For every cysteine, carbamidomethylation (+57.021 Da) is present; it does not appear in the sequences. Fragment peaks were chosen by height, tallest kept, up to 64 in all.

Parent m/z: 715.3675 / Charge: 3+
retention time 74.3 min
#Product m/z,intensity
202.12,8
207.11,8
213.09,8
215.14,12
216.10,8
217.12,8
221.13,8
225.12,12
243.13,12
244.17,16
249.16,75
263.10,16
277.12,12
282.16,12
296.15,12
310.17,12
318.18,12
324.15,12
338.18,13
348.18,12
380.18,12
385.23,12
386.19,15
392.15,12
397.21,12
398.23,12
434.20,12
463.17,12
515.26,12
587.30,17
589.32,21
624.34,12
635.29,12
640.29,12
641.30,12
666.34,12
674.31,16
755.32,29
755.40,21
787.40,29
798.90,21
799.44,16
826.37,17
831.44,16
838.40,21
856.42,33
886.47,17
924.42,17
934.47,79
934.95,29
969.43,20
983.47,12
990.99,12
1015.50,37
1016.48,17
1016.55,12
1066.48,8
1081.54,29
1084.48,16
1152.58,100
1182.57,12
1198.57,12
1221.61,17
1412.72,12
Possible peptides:
- YLGVDSPFLHEVLSEPWR (0.99)
Chemical formula: C101H146N24O28 | Mass error: +3.2 ppm | Explained intensity: 42%
Peak labels:
a2: 249.16
y4: 587.30
y10-18^2+: 624.34
b6: 635.29
y5: 674.31
y12^2+: 755.40
y6: 787.40
y13^2+: 798.90
y14^2+: 856.42
y7: 886.47
y16^2+: 934.47
y17^2+: 990.99
y8: 1015.50
y9: 1152.58
y11: 1412.72

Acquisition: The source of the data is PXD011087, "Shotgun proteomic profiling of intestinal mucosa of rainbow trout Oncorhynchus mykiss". Sample species: Oncorhynchus mykiss. Recorded for this sample: material: posterior intestinal mucosa; treatment: Yersinia ruckeri biotype 1 (CSF007-82) bath exposure; time: 3 days post exposure; extract: FASP tryptic digest. Digestion: trypsin. Run on TripleTOF 5600.